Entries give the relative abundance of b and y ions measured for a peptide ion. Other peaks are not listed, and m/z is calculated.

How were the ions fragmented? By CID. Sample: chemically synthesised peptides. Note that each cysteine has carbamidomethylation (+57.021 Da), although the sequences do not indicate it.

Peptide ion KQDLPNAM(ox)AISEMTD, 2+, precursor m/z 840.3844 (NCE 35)
mz = 773.866, intensity = 100, id = b14++;
mz = 767.405, intensity = 25, id = b7;
mz = 766.329, intensity = 31, id = y7;
mz = 723.342, intensity = 55, id = b13++;
mz = 696.367, intensity = 14, id = b6;
mz = 695.292, intensity = 14, id = y6;
mz = 657.822, intensity = 20, id = b12++;
mz = 593.300, intensity = 4, id = b11++;
mz = 582.325, intensity = 35, id = b5;
mz = 582.208, intensity = 35, id = y5;
mz = 495.176, intensity = 6, id = y4;
mz = 493.242, intensity = 1, id = b9++;
mz = 485.272, intensity = 61, id = b4;
mz = 384.206, intensity = 1, id = b7++;
mz = 372.188, intensity = 5, id = b3;
mz = 366.133, intensity = 11, id = y3;
mz = 257.161, intensity = 1, id = b2;
mz = 235.092, intensity = 1, id = y2

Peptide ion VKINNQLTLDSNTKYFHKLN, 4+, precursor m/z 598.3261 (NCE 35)
mz = 1251.648, intensity = 1, id = y10;
mz = 1164.616, intensity = 1, id = y9;
mz = 1139.642, intensity = 1, id = b10;
mz = 1050.573, intensity = 1, id = y8;
mz = 1025.521, intensity = 1, id = y17++;
mz = 1024.615, intensity = 1, id = b9;
mz = 968.500, intensity = 1, id = y16++;
mz = 949.525, intensity = 1, id = y7;
mz = 940.499, intensity = 1, id = b16++;
mz = 911.531, intensity = 3, id = b8;
mz = 911.478, intensity = 3, id = y15++;
mz = 866.965, intensity = 2, id = b15++;
mz = 847.449, intensity = 22, id = y14++;
mz = 821.430, intensity = 7, id = y6;
mz = 810.483, intensity = 8, id = b7;
mz = 790.907, intensity = 100, id = y13++;
mz = 785.433, intensity = 4, id = b14++;
mz = 764.410, intensity = 3, id = y19+++;
mz = 753.415, intensity = 14, id = b19+++;
mz = 740.383, intensity = 52, id = y12++;
mz = 721.711, intensity = 19, id = y18+++;
mz = 715.720, intensity = 19, id = b18+++;
mz = 697.399, intensity = 11, id = b6;
mz = 684.017, intensity = 27, id = y17+++;
mz = 683.841, intensity = 27, id = y11++;
mz = 658.367, intensity = 4, id = y5;
mz = 627.335, intensity = 3, id = b16+++;
mz = 626.328, intensity = 14, id = y10++;
mz = 613.841, intensity = 1, id = b11++;
mz = 582.812, intensity = 7, id = y9++;
mz = 578.312, intensity = 8, id = b15+++;
mz = 570.325, intensity = 8, id = b10++;
mz = 569.341, intensity = 17, id = b5;
mz = 565.302, intensity = 17, id = y14+++;
mz = 527.607, intensity = 13, id = y13+++;
mz = 523.958, intensity = 2, id = b14+++;
mz = 512.811, intensity = 4, id = b9++;
mz = 511.299, intensity = 5, id = y4;
mz = 493.925, intensity = 10, id = y12+++;
mz = 475.266, intensity = 1, id = y7++;
mz = 456.269, intensity = 9, id = b8++;
mz = 456.230, intensity = 9, id = y11+++;
mz = 455.298, intensity = 2, id = b4;
mz = 417.888, intensity = 3, id = y10+++;
mz = 411.219, intensity = 2, id = y6++;
mz = 405.745, intensity = 5, id = b7++;
mz = 388.877, intensity = 3, id = y9+++;
mz = 374.240, intensity = 3, id = y3;
mz = 349.203, intensity = 5, id = b6++;
mz = 341.255, intensity = 3, id = b3;
mz = 317.180, intensity = 1, id = y7+++;
mz = 285.174, intensity = 1, id = b5++;
mz = 274.482, intensity = 1, id = y6+++;
mz = 256.153, intensity = 1, id = y4++;
mz = 246.145, intensity = 1, id = y2;
mz = 228.171, intensity = 4, id = b2;
mz = 228.152, intensity = 4, id = b4++;
mz = 220.127, intensity = 1, id = y5+++

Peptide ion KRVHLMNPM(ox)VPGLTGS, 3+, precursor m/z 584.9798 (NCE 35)
mz = 1222.655, intensity = 1, id = b10;
mz = 988.477, intensity = 1, id = y10;
mz = 976.551, intensity = 1, id = b8;
mz = 879.498, intensity = 2, id = b7;
mz = 874.434, intensity = 1, id = y9;
mz = 824.445, intensity = 36, id = b15++;
mz = 812.919, intensity = 8, id = y15++;
mz = 795.934, intensity = 100, id = b14++;
mz = 777.381, intensity = 4, id = y8;
mz = 765.455, intensity = 2, id = b6;
mz = 745.410, intensity = 92, id = b13++;
mz = 734.868, intensity = 2, id = y14++;
mz = 688.868, intensity = 11, id = b12++;
mz = 685.334, intensity = 2, id = y13++;
mz = 660.357, intensity = 2, id = b11++;
mz = 634.415, intensity = 1, id = b5;
mz = 630.346, intensity = 3, id = y7;
mz = 611.831, intensity = 43, id = b10++;
mz = 562.297, intensity = 6, id = b9++;
mz = 531.277, intensity = 42, id = y6;
mz = 521.331, intensity = 2, id = b4;
mz = 488.779, intensity = 2, id = b8++;
mz = 440.253, intensity = 7, id = b7++;
mz = 434.225, intensity = 1, id = y5;
mz = 384.272, intensity = 1, id = b3;
mz = 383.231, intensity = 2, id = b6++;
mz = 377.203, intensity = 1, id = y4;
mz = 317.711, intensity = 1, id = b5++;
mz = 285.203, intensity = 1, id = b2;
mz = 264.119, intensity = 6, id = y3;
mz = 261.169, intensity = 1, id = b4++

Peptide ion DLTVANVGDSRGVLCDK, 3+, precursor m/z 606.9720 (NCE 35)
mz = 1390.674, intensity = 1, id = y13;
mz = 1185.586, intensity = 1, id = b12;
mz = 1128.564, intensity = 1, id = b11;
mz = 1106.526, intensity = 1, id = y10;
mz = 1049.504, intensity = 1, id = y9;
mz = 972.463, intensity = 1, id = b10;
mz = 934.477, intensity = 1, id = y8;
mz = 885.431, intensity = 1, id = b9;
mz = 852.441, intensity = 1, id = y16++;
mz = 847.445, intensity = 1, id = y7;
mz = 836.902, intensity = 2, id = b16++;
mz = 795.899, intensity = 100, id = y15++;
mz = 779.388, intensity = 2, id = b15++;
mz = 770.404, intensity = 1, id = b8;
mz = 745.375, intensity = 41, id = y14++;
mz = 713.383, intensity = 2, id = b7;
mz = 695.841, intensity = 39, id = y13++;
mz = 691.344, intensity = 1, id = y6;
mz = 660.322, intensity = 15, id = y12++;
mz = 642.831, intensity = 1, id = b13++;
mz = 634.323, intensity = 1, id = y5;
mz = 614.314, intensity = 1, id = b6;
mz = 603.301, intensity = 1, id = y11++;
mz = 593.297, intensity = 5, id = b12++;
mz = 564.786, intensity = 2, id = b11++;
mz = 553.767, intensity = 9, id = y10++;
mz = 535.254, intensity = 3, id = y4;
mz = 525.256, intensity = 20, id = y9++;
mz = 500.271, intensity = 2, id = b5;
mz = 467.742, intensity = 12, id = y8++;
mz = 429.234, intensity = 3, id = b4;
mz = 424.226, intensity = 1, id = y7++;
mz = 422.170, intensity = 1, id = y3;
mz = 346.176, intensity = 1, id = y6++;
mz = 330.166, intensity = 5, id = b3;
mz = 268.131, intensity = 1, id = y4++;
mz = 262.140, intensity = 1, id = y2;
mz = 229.118, intensity = 6, id = b2

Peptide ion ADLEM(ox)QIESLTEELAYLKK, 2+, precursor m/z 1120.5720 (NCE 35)
mz = 1965.936, intensity = 2, id = b17;
mz = 1940.989, intensity = 1, id = y16;
mz = 1852.852, intensity = 4, id = b16;
mz = 1811.946, intensity = 4, id = y15;
mz = 1689.789, intensity = 6, id = b15;
mz = 1664.911, intensity = 16, id = y14;
mz = 1618.752, intensity = 4, id = b14;
mz = 1536.852, intensity = 42, id = y13;
mz = 1505.668, intensity = 6, id = b13;
mz = 1423.768, intensity = 100, id = y12;
mz = 1376.625, intensity = 3, id = b12;
mz = 1294.725, intensity = 74, id = y11;
mz = 1247.582, intensity = 5, id = b11;
mz = 1207.693, intensity = 26, id = y10;
mz = 1146.535, intensity = 6, id = b10;
mz = 1094.609, intensity = 63, id = y9;
mz = 1085.053, intensity = 6, id = y18++;
mz = 1047.519, intensity = 3, id = b18++;
mz = 1033.451, intensity = 4, id = b9;
mz = 1027.540, intensity = 98, id = y17++;
mz = 993.562, intensity = 24, id = y8;
mz = 970.998, intensity = 11, id = y16++;
mz = 946.419, intensity = 13, id = b8;
mz = 906.477, intensity = 32, id = y15++;
mz = 864.519, intensity = 24, id = y7;
mz = 832.959, intensity = 4, id = y14++;
mz = 817.376, intensity = 17, id = b7;
mz = 735.476, intensity = 19, id = y6;
mz = 704.292, intensity = 10, id = b6;
mz = 622.392, intensity = 19, id = y5;
mz = 604.350, intensity = 1, id = y10++;
mz = 576.233, intensity = 5, id = b5;
mz = 551.355, intensity = 20, id = y4;
mz = 547.808, intensity = 1, id = y9++;
mz = 429.198, intensity = 3, id = b4;
mz = 388.292, intensity = 6, id = y3